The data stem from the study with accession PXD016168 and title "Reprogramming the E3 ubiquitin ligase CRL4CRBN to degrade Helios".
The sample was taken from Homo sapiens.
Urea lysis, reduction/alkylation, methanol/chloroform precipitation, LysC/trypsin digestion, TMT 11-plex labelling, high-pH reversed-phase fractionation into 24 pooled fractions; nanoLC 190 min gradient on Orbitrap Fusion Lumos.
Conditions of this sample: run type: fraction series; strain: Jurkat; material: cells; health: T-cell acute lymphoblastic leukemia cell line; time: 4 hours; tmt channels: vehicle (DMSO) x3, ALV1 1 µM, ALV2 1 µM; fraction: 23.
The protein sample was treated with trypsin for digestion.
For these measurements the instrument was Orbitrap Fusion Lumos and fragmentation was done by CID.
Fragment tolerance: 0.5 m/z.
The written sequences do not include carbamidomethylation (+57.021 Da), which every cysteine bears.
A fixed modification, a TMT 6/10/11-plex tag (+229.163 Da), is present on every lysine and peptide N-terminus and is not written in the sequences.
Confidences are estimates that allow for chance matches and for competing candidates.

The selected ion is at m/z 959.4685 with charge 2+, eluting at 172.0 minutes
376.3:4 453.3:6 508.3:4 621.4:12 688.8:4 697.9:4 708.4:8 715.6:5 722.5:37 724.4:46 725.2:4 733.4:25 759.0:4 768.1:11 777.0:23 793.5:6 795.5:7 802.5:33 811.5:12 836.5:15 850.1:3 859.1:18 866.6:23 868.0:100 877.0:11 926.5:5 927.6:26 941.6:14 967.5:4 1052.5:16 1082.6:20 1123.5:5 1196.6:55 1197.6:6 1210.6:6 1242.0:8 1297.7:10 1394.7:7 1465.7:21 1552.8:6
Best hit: DYLSSATDNPTASSLF
Est. probability: 99%
Modified residues: only the fixed ones; Calculated mass: 1916.9206 Da; Mass error: +0.9 ppm; Intensity explained: 42%; Bonds covered: 11 of 15; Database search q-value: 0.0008; Protein: Unconventional myosin-Ig (MYO1G, B0I1T2); Residues: 838-853; Organism: Homo sapiens; Precursor neutral mass: 1916.922 Da; Order taken from the database: D1-Y2, P10-T11, S14-F16
Peak labels:
y4	453.3
y7	722.5
y8	836.5
y10	1052.5
y11	1123.5
y12	1210.6
y13	1297.7
b2	508.3
b3	621.4
b4	708.4
b5	795.5
b6	866.6
b7	967.5
b8	1082.6
b9	1196.6
b11	1394.7
b12	1465.7
b13	1552.8
b9 iso1	1197.6